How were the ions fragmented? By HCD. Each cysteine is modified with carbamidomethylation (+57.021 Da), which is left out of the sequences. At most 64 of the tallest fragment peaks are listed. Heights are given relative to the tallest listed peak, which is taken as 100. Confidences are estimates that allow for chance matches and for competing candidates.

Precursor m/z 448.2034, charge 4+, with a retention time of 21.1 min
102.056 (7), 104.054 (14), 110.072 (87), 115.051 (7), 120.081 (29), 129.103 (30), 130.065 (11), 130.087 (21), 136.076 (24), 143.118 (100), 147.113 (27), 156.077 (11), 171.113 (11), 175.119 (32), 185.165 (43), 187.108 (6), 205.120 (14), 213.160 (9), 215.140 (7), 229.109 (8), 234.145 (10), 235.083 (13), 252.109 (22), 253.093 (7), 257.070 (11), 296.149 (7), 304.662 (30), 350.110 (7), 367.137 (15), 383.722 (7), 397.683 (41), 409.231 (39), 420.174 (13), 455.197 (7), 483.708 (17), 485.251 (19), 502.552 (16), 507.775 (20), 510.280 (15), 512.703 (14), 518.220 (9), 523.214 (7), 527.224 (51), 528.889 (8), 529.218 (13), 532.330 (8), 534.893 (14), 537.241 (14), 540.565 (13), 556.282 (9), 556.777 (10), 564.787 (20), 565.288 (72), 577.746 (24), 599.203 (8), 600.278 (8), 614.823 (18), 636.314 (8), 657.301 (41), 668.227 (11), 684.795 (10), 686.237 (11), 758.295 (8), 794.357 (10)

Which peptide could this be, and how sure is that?
GINHDVTSGDHGDYFR
Reliability: secure

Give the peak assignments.
imm(H) 110.07, imm(F) 120.08, imm(Y) 136.08, a_2 143.12, b_2 171.11, y_1 175.12, NH internal 252.11, HD internal 253.09, NHD internal 367.14, y_6(2+) 397.68, y_7(2+) 455.20, y_8(2+) 483.71, y_3 485.25, y_13(3+) 502.55, y_9-H2O(2+) 518.22, y_9(2+) 527.22, b_5 537.24, y_14(3+) 540.57, y_10(2+) 577.75, y_4 600.28, b_6 636.31, y_5 657.30, y_12(2+) 684.80, y_6 794.36

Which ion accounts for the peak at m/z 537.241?
Identity of m/z 537.241: b_5 - the first 5 residues (GINHD), charge 1+.